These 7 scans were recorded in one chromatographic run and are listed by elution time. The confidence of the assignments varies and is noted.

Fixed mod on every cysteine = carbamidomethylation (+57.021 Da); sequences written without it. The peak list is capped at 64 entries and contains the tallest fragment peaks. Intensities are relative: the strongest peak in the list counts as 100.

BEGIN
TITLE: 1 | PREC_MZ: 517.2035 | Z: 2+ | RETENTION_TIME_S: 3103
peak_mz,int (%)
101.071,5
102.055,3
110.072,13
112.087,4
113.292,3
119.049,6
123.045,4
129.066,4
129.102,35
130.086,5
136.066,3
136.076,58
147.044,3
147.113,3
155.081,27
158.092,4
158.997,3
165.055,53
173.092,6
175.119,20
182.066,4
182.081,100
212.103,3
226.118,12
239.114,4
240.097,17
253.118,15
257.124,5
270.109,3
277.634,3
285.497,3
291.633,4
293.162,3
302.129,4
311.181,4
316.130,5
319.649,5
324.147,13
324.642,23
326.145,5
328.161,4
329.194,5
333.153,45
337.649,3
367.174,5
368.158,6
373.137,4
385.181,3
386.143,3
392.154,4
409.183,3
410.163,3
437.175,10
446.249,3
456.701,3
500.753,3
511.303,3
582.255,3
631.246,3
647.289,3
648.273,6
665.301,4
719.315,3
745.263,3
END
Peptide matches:
1. QQQS[Phospho]QTAY - leaning, 75%
2. QQQSQT[Phospho]AY - doubtful, 20%
Same sequence; the site is what is uncertain.
Ions assigned for the first candidate: 101.07 a1; 136.08 imm(Y); 182.08 y1; 239.11 b2-H2O; 240.10 b2-NH3; 253.12 y2; 257.12 b2; 367.17 b3-H2O; 368.16 b3-NH3; 385.18 b3; 582.26 b5-H3PO4

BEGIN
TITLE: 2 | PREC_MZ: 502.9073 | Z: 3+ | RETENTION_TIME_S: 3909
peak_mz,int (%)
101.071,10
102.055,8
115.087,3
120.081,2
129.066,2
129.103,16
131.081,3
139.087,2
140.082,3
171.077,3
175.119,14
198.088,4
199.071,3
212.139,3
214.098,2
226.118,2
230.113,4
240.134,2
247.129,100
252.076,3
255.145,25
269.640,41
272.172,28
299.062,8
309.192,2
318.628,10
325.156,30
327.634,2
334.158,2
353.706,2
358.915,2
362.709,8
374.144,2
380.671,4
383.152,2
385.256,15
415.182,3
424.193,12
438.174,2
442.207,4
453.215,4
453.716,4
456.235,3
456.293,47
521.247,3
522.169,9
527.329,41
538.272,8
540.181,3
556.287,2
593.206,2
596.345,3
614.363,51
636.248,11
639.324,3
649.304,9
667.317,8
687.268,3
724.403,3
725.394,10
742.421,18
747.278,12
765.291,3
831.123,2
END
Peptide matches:
1. ES[Phospho]RSPQQSAALPR - tentative, 50%
2. ESRS[Phospho]PQQSAALPR - tentative, 50%
Same sequence; the site is what is uncertain.
Ions assigned for the first candidate: 101.07 imm(Q); 102.06 a1; 175.12 y1; 199.07 b2-H3PO4; 226.12 internal-PQ; 230.11 internal-SAA; 255.15 y2-NH3; 272.17 y2; 334.16 b6-H3PO4(2+); 362.71 y7-H2O(2+); 374.14 b6-H2O(2+); 383.15 b6(2+); 385.26 y3; 438.17 b7-H2O(2+); 442.21 b4-H3PO4; 456.29 y4; 522.17 b4-H2O; 527.33 y5; 540.18 b4; 614.36 y6; 667.32 b6-H3PO4; 724.40 y7-H2O; 725.39 y7-NH3; 742.42 y7; 747.28 b6-H2O; 765.29 b6

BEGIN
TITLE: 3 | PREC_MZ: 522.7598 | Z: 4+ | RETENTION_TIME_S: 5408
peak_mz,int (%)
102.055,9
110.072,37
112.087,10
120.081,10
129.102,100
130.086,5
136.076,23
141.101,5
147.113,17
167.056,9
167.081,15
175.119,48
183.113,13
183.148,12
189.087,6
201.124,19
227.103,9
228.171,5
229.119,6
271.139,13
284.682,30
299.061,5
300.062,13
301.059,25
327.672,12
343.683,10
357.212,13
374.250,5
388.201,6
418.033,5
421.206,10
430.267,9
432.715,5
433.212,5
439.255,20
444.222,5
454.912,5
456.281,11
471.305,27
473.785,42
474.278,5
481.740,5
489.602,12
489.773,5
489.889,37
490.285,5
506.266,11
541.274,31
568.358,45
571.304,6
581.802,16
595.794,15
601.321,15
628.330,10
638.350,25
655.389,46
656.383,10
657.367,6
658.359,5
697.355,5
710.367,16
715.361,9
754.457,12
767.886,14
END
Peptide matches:
1. KVEVDGSLS[Phospho]DSHVSPPAKR - leaning, 80%
2. KVEVDGSLSDS[Phospho]HVSPPAKR - doubtful, 15%
Same sequence; the site is what is uncertain.
Ions assigned for the first candidate: 102.06 imm(E); 110.07 imm(H); 112.09 imm(R-NH3); 175.12 y1; 183.11 internal-SL-H2O; 201.12 internal-SL; 228.17 b2; 229.12 internal-VE; 284.68 y5(2+); 357.21 b3; 374.25 y3; 439.26 b4-NH3; 456.28 b4; 471.31 y4; 489.77 y9(2+); 568.36 y5; 571.30 b5; 581.80 y11-H3PO4(2+); 628.33 b6; 655.39 y6; 697.36 b7-H2O; 710.37 y14-H3PO4(2+); 715.36 b7; 754.46 y7; 767.89 y15-H3PO4(2+)

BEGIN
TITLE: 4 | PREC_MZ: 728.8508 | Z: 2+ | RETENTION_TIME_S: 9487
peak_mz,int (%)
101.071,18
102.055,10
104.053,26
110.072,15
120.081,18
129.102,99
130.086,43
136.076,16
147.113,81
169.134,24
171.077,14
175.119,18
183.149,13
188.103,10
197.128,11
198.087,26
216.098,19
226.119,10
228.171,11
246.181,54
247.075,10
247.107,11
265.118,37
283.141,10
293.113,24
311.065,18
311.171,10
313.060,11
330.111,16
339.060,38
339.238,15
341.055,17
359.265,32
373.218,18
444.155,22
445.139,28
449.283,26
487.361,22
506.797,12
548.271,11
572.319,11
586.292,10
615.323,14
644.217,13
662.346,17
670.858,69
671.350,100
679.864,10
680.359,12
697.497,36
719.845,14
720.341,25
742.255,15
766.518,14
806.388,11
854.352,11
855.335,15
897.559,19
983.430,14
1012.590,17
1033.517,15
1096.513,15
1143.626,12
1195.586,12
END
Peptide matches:
1. QSMDMS[Phospho]PIKIVK - confident, 99%
Mass error: +0.3 ppm
Residues whose order the peaks leave open: Q1-S2, M3-S6, P7-I8
Ions assigned: 101.07 a1; 104.05 imm(M); 129.10 y1-H2O; 130.09 y1-NH3; 147.11 y1; 188.10 a2; 198.09 b2-H2O; 216.10 b2; 228.17 y2-H2O; 246.18 y2; 247.08 internal-MD; 330.11 b3-NH3; 339.24 internal-PIK; 359.27 y3; 444.16 b4-H2O; 445.14 b4-NH3; 449.28 y8-H3PO4(2+); 487.36 y4; 506.80 y9-H3PO4(2+); 572.32 y10-H3PO4(2+); 679.86 precursor-H3PO4(2+); 697.50 y6; 719.85 precursor-H2O(2+); 720.34 precursor-NH3(2+); 766.52 y7-H3PO4; 897.56 y8-H3PO4; 1012.59 y9-H3PO4; 1143.63 y10-H3PO4

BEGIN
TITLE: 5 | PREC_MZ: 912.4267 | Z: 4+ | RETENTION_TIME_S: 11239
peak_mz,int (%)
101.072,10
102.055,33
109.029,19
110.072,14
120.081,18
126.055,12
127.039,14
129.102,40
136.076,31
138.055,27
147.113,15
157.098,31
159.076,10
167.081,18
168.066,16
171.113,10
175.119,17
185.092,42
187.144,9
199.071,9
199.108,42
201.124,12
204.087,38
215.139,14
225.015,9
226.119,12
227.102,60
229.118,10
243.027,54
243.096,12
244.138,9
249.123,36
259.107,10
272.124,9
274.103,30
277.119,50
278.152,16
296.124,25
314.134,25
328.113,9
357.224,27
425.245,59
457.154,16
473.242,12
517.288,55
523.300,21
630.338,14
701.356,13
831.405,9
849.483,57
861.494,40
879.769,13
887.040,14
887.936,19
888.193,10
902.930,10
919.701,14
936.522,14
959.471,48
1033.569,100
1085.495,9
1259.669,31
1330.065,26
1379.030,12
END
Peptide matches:
1. SRIPS[Phospho]PLQPEM[Oxidation]QGTPDDEPSEPEPSPSTLIYR - fairly confident, 90%
Mass error: +6.3 ppm
Residues whose order the peaks leave open: S1-R2, P4-L7, P9-E21, P22-E23, P26-Y31
Ions assigned: 101.07 imm(Q); 102.06 imm(E); 136.08 imm(Y); 175.12 y1; 244.14 b2; 272.12 internal-SPS; 296.12 internal-TPD-H2O; 314.13 internal-TPD; 328.11 internal-PDD; 357.22 b3; 425.25 y7(2+); 457.15 internal-PDDE; 517.29 y9(2+); 523.30 b5-H3PO4; 630.34 y11(2+); 831.41 b7; 849.48 y7; 861.49 b8-H3PO4; 887.94 precursor-H3PO4(4+); 888.19 precursor-H3PO4(4+) 13C; 936.52 y8; 959.47 b8; 1033.57 y9; 1085.50 y20-NH3(2+); 1259.67 y11

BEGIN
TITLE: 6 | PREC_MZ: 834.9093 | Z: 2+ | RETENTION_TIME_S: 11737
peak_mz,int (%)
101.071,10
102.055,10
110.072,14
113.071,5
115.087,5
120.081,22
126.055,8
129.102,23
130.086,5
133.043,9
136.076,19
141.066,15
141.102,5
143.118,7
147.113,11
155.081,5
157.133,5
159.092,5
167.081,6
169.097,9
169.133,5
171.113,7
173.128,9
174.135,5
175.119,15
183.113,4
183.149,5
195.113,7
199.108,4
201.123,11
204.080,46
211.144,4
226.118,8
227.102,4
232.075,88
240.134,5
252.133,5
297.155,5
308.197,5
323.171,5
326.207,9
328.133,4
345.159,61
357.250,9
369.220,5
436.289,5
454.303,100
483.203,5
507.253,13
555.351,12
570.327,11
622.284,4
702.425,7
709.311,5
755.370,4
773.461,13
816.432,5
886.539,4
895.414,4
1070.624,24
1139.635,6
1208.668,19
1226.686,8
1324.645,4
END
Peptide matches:
1. CALSS[Phospho]PSLAFTPPIK - confident, 98%
Mass error: +2.8 ppm
Residues whose order the peaks leave open: C1-A2, S4-S5, P6-S7, P13-I14
Ions assigned: 120.08 imm(F); 129.10 y1-H2O; 130.09 y1-NH3; 133.04 a1; 147.11 y1; 171.11 internal-TP-CO; 173.13 internal-LS-CO; 183.11 internal-LS-H2O; 183.15 internal-PI-CO; 195.11 internal-PP; 199.11 internal-TP; 201.12 internal-LS; 204.08 a2; 211.14 internal-PI; 232.08 b2; 308.20 internal-PPI; 345.16 b3; 357.25 y3; 436.29 y4-H2O; 454.30 y4; 555.35 y5; 570.33 y11-H3PO4(2+); 702.43 y6; 773.46 y7; 886.54 y8; 1070.62 y10; 1226.69 y12-H3PO4; 1324.65 y12

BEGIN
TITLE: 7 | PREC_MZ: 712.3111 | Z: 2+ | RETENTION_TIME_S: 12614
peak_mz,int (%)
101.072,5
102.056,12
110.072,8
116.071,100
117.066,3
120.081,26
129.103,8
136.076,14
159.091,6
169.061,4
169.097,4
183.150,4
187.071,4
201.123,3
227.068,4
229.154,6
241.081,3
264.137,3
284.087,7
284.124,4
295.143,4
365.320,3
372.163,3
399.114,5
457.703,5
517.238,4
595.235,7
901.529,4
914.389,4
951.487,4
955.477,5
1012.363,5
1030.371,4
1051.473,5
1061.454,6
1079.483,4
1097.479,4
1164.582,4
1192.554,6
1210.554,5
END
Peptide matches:
1. EGDDLTLHS[Phospho]FLP - tentative, 60%
2. EGDDLT[Phospho]LHSFLP - doubtful, 30%
Same sequence; the site is what is uncertain.
Ions assigned for the first candidate: 102.06 a1; 110.07 imm(H); 116.07 y1; 120.08 imm(F); 169.06 b2-H2O; 187.07 b2; 229.15 y2; 284.09 b3-H2O; 399.11 b4-H2O; 1030.37 b9-H2O; 1097.48 b10-H3PO4; 1210.55 b11-H3PO4

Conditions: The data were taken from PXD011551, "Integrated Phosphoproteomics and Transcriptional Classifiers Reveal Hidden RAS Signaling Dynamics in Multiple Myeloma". This one is from Homo sapiens. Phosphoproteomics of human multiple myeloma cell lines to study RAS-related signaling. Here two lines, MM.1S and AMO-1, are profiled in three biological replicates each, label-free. Sample conditions: health: multiple myeloma; strain: MM.1S; extract: phosphopeptide enrichment (Fe3+-IMAC). Protein digestion was performed with trypsin. The instrument was Q Exactive Plus, and the fragmentation method was HCD.